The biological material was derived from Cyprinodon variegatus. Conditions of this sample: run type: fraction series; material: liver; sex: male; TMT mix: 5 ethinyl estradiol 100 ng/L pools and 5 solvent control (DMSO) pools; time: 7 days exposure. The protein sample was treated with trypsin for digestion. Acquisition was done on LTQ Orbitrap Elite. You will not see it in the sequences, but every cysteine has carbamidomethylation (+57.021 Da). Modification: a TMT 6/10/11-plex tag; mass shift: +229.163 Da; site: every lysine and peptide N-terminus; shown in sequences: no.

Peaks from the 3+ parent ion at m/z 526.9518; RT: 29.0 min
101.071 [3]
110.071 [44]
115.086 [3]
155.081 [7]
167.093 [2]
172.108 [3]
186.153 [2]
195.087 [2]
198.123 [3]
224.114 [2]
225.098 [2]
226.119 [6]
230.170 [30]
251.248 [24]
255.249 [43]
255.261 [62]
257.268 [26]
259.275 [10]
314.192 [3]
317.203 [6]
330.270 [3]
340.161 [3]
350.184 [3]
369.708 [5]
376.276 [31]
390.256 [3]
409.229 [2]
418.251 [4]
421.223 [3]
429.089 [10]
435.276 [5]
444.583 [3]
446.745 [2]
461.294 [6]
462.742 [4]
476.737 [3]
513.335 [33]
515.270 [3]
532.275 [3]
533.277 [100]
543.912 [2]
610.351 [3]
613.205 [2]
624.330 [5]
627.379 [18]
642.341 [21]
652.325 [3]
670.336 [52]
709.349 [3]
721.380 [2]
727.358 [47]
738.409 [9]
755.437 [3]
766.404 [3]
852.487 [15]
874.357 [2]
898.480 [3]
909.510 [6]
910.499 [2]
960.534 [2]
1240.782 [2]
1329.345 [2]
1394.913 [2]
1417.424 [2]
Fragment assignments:
- y1, 376.276
- y2, 513.335
- y3, 627.379
- y3++, 314.192
- y4, 755.437
- y5, 852.487
- y6, 909.510
- b1, 317.203
- b2, 418.251
- b3, 533.277
- b4, 670.336
- b5, 727.358
- b7++, 476.737
- y3-NH3, 610.351
- y4-NH3, 738.409
- y4-NH3++, 369.708
- y6-NH3++, 446.745
- b3-H2O, 515.270
- b4-H2O, 652.325
- b5-H2O, 709.349
- a2, 390.256
- a4, 642.341
- internal GP, 155.081
- internal HG-CO, 167.093
- internal HG, 195.087
- internal PQ-CO, 198.123
- internal PQ, 226.119
- internal PQN, 340.161
- imm Q, 101.071
- imm H, 110.071
- tag ion, 230.170
Rank 1: STDHGPQNHK
Probability: 0.99
Other contenders: none
Modifications: only the fixed ones
Bonds covered: 9 of 9
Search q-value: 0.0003
Order not fixed by the main ion series: none